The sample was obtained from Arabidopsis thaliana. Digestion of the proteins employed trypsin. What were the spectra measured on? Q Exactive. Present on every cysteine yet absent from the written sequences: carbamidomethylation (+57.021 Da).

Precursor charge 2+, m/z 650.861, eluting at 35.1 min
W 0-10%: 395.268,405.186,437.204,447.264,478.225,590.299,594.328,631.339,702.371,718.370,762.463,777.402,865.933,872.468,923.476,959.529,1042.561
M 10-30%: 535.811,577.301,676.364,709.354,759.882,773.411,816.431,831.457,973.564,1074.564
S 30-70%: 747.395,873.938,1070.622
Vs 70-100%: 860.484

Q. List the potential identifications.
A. TEPILAVVESSR
How sure: 99%

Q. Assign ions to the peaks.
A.
395.268 → internal PILA
478.225 → y(4)
535.811 → y(10)(2+)
577.301 → y(5)
676.364 → y(6)
747.395 → y(7)
860.484 → y(8)
973.564 → y(9)
1070.622 → y(10)

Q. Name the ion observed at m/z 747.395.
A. The signal at m/z 747.395 is annotated y(7): the last 7 residues (AVVESSR), charge 1+.

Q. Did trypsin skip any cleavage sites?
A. None were missed.